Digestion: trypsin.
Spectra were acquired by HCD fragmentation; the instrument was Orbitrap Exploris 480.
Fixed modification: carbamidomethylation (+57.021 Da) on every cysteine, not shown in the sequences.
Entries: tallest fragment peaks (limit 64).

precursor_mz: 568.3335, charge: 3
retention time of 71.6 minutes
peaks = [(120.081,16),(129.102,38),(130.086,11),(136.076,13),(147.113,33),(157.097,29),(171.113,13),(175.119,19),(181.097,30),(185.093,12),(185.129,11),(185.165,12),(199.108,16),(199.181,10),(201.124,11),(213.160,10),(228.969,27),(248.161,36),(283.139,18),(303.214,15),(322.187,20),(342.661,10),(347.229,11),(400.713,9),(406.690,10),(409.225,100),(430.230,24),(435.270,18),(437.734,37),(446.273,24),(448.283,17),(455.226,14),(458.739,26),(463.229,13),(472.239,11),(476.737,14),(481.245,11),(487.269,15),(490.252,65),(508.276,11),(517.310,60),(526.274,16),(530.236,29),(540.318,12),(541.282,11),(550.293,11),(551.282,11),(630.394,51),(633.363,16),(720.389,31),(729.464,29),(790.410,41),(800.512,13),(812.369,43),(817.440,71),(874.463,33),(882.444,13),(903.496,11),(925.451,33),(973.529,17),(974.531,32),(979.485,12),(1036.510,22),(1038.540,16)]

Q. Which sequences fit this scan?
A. AHILPEELAVIAASIR (very high, 98%)

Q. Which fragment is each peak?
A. 175.119 y1, 322.187 b3, 435.270 b4, 446.273 y4, 517.310 y5, 630.394 y6, 729.464 y7, 790.410 b7, 903.496 b8, 974.531 b9